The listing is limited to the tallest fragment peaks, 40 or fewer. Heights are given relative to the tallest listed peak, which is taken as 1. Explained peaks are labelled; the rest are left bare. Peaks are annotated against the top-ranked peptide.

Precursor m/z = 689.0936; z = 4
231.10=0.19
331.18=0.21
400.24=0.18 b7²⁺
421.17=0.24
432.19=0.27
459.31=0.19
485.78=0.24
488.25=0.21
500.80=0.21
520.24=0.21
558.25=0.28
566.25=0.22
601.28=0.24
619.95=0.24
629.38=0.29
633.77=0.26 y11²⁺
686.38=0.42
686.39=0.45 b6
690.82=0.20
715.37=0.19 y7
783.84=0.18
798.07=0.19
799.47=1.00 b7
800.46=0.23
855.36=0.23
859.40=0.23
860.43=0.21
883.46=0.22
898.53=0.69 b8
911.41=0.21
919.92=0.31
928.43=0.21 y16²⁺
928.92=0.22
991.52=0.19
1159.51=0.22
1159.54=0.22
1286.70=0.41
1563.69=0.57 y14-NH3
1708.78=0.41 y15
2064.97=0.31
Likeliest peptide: KFPAELLVFQNSIEDC(cam)FTSVHSGK
Chance of being right: 90%
Modifications: carbamidomethylation on C16 | Elemental formula: C124H189N31O38S | Monoisotopic mass: 2752.3531 Da | Error: -2.8 ppm | Matched intensity: 35% | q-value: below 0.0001 | Source protein: Bifunctional chorismate mutase/prephenate dehydratase (D1632_01555, A0A3M7LF21) | Species: Chryseobacterium nematophagum | Precursor neutral mass: 2752.345 Da

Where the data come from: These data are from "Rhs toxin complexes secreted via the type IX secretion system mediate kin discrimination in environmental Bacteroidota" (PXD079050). Material from Chryseobacterium nematophagum was analysed. Sample details: material: culture supernatant (secreted proteins); time: overnight culture; extract: TCA precipitation. Enzyme used for proteolysis: trypsin. The instrument was timsTOF HT.